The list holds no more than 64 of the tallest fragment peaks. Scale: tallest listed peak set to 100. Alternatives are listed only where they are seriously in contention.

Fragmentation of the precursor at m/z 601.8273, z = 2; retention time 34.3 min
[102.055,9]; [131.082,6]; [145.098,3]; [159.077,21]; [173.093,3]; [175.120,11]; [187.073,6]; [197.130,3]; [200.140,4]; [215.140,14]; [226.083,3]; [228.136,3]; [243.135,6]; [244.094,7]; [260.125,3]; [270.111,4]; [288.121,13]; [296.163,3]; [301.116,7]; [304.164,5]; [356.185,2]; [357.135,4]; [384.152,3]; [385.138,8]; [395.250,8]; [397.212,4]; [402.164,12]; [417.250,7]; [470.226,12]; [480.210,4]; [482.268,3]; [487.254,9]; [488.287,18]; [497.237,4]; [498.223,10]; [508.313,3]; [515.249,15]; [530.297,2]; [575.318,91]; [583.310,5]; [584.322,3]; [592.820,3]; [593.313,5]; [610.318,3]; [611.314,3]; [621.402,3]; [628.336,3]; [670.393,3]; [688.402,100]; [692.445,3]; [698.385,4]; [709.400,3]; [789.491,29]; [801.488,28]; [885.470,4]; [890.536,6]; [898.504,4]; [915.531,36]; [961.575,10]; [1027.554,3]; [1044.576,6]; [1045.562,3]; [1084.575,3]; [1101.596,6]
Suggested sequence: TGENLLSALER [secure]
Chemical formula: C50H87N15O19; Theoretical neutral mass: 1201.6303 Da; Precursor error: +8.1 ppm; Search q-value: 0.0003; Protein match: Small ribosomal subunit protein uS4 (rpsD, A0A4P6HSP9); Residues: 88-98; Neutral mass: 1201.640 Da; Specificity: one end was not made by the enzyme; Order not shown by the fragments: none
Interpreted peaks:
- immonium E, 102.055
- a2, 131.082
- b2, 159.077
- y1, 175.120
- int GE, 187.073
- int NL-CO, 200.140
- int LE-CO, 215.140
- int EN-H2O, 226.083
- int NL, 228.136
- int LE, 243.135
- int EN, 244.094
- a3, 260.125
- b3-H2O, 270.111
- b3, 288.121
- int GEN, 301.116
- y2, 304.164
- b4-H2O, 384.152
- b4-NH3, 385.138
- b4, 402.164
- y3, 417.250
- a5, 487.254
- y4, 488.287
- b5-H2O, 497.237
- b5-NH3, 498.223
- b5, 515.249
- y5, 575.318
- precursor-H2O++, 592.820
- precursor-NH3++, 593.313
- b6-H2O, 610.318
- b6, 628.336
- y6-H2O, 670.393
- y6, 688.402
- y7, 801.488
- y8-NH3, 898.504
- y8, 915.531
- y9-NH3, 1027.554
- y9, 1044.576
- y10-NH3, 1084.575
- y10, 1101.596

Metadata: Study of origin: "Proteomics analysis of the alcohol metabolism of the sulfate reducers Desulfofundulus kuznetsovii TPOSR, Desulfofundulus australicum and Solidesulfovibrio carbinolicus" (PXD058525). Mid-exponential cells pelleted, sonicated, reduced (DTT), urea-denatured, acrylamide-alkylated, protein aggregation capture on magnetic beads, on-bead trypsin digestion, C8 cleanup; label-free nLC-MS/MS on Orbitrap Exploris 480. Sample details: material: cells; genotype: wild type; treatment: electron donor: ethanol; dose: 20 mM; medium: sulfate basal medium with cobalt and vitamin B12; time: mid-exponential phase. The proteins had been digested by trypsin. Spectra from Orbitrap Exploris 480, fragmentation method HCD.